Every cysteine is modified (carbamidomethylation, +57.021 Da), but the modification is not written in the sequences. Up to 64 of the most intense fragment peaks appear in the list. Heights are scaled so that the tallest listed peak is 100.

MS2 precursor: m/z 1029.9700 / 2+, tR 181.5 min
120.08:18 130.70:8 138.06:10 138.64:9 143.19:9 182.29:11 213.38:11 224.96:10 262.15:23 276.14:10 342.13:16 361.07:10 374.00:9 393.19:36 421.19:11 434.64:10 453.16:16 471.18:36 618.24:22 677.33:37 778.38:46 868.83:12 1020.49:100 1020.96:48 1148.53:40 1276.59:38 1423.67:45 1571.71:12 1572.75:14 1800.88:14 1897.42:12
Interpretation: QETEFFQQNQTGNIMSR with an M+1 precursor
Probability: 0.85
Other contenders: Q(deam)ETEFFQQNQTGNIMSR (prob. 0.05)
A deamidated peptide is hard to tell from a heavier isotope of the unmodified one.
Modified residues: none
Chemical formula: C86H132N26O31S
Share of listed intensity explained: 72%
Bonds covered: 8 of 16
Order not fixed by the main ion series: Q1-F5, N9-Q10, G12-I14, S16-R17
Peak identities (best match): 262.15 [y2+]; 393.19 [y3+]; 677.33 [y6+]; 778.38 [y7+]; 1020.49 [y9+]; 1148.53 [y10+]; 1276.59 [y11+]; 1423.67 [y12+]; 342.13 [b3-NH3+]; 471.18 [b4-NH3+]; 618.24 [b5-NH3+]; 1020.96 [prec-NH3++]; 120.08 [imm F]

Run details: The material is from Homo sapiens. The sample: material: formalin-fixed paraffin-embedded tumor tissue; clinical group: diffuse large B-cell lymphoma; mixed: patient tumor and super-SILAC cell line standard; extract: tryptic peptides, strong anion exchange fractionation. Digestion enzyme: trypsin. Fragmentation mode: HCD.